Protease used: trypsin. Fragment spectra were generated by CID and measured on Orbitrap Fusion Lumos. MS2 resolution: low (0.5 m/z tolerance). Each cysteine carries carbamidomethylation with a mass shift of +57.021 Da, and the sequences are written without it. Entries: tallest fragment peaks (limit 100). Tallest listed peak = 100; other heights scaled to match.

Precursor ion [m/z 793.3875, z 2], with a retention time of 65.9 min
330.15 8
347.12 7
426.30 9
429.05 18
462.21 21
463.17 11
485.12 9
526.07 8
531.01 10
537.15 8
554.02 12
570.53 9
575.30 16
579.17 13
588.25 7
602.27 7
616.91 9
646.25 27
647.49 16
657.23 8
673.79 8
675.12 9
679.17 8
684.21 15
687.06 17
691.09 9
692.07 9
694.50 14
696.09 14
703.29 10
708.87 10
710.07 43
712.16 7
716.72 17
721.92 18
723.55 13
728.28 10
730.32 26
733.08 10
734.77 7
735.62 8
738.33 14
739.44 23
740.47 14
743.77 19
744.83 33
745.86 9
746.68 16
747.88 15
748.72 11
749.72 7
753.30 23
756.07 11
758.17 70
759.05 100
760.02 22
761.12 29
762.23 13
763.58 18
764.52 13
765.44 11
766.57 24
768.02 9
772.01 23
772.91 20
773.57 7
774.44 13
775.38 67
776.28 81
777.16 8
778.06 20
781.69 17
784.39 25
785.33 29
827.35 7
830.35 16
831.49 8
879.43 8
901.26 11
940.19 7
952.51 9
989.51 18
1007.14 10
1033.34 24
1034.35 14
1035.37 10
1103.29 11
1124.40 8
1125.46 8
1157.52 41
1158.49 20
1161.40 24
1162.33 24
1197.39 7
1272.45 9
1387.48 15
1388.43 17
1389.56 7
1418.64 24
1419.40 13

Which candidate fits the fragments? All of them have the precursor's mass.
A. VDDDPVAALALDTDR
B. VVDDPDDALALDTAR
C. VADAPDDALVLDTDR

The answer is B, VVDDPDDALALDTAR.

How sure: firm, 99%
Interpreted peaks:
mz,ion
347.12,y3
462.21,y4
575.30,y5
646.25,y6
759.05,y7
830.35,y8
1157.52,y11
1272.45,y12
1387.48,y13
694.50,y13++
743.77,y14++
429.05,b4
526.07,b5
756.07,b7
827.35,b8
940.19,b9
1124.40,b11
330.15,y3-NH3
734.77,y14-H2O++
784.39,parent-H2O++
760.02,y7 isotope
831.49,y8 isotope
1158.49,y11 isotope